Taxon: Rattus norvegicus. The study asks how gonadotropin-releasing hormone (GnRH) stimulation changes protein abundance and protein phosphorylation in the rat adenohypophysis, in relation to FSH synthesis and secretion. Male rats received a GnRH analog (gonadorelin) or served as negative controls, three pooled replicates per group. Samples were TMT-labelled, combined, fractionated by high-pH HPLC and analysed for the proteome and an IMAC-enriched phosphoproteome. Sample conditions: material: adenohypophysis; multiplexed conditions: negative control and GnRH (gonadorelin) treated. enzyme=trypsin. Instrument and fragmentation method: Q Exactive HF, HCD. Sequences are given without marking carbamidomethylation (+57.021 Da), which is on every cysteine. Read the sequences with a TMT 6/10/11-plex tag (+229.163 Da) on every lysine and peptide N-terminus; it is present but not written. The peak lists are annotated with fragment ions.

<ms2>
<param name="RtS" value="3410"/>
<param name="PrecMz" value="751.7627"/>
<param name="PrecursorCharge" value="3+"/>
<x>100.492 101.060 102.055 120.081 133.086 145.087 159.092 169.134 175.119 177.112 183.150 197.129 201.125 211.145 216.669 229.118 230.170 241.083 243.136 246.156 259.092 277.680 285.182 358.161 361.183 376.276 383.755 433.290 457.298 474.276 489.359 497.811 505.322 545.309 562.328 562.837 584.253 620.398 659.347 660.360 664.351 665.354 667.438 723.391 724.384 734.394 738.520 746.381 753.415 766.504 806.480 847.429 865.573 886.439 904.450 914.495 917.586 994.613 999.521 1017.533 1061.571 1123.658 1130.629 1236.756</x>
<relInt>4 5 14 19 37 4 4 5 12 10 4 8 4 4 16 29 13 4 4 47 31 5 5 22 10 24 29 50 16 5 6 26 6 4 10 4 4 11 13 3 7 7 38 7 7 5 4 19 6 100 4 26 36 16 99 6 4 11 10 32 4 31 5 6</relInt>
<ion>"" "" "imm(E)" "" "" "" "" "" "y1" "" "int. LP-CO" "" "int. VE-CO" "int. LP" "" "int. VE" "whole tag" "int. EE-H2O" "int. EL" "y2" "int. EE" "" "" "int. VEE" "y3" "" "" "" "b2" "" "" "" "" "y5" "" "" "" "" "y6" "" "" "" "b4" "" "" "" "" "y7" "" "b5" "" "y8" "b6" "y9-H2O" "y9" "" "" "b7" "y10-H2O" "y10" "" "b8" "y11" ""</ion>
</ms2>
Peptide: NLPLVVEELLGTSNALDAR (99%)
Modifications: only the fixed ones; Monoisotopic mass: 2252.2579 Da; Precursor error: +3.7 ppm; Intensity explained: 64%; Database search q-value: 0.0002; From protein: FRAS1 related extracellular matrix 2 (Frem2, D3ZG74); Protein's organism: Rattus norvegicus; Neutral mass: 2252.266 Da